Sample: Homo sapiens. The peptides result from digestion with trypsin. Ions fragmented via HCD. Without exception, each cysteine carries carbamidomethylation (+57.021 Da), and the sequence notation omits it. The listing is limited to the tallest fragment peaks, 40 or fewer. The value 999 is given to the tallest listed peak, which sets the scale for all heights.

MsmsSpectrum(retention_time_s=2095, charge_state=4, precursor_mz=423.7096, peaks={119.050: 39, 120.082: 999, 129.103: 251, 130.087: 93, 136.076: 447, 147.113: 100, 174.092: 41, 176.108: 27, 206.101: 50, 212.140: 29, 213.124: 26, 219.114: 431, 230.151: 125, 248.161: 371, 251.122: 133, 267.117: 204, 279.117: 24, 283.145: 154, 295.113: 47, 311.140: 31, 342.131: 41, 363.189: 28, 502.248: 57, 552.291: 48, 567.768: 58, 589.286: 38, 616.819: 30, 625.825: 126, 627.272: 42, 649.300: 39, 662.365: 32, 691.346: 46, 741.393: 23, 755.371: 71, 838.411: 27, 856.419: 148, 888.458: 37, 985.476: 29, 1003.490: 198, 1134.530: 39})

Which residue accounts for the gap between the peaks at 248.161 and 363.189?
The residue mass of aspartate (D) is 115.027, which matches the gap of 115.028.

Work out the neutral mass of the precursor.
From (m/z − 1.00728) × 4 we get 1690.809 Da.

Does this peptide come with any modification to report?
Negative.

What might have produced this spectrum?
FYMFTKREPEDTK - confident

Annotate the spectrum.
m/z 120.082: imm F
m/z 129.103: y1-H2O+
m/z 130.087: y1-NH3+
m/z 136.076: imm Y
m/z 147.113: y1+
m/z 230.151: y2-H2O+
m/z 248.161: y2+
m/z 251.122: MF-CO internal
m/z 267.117: YM-CO internal
m/z 279.117: MF internal
m/z 283.145: a2+
m/z 295.113: YM internal
m/z 311.140: b2+
m/z 342.131: PED internal
m/z 363.189: y3+
m/z 552.291: y9++
m/z 589.286: y5+
m/z 616.819: y10-H2O++
m/z 625.825: y10++
m/z 691.346: y11++
m/z 856.419: y7-H2O+

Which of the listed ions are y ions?
y1, y2, y3, y5, y9, y10 and y11.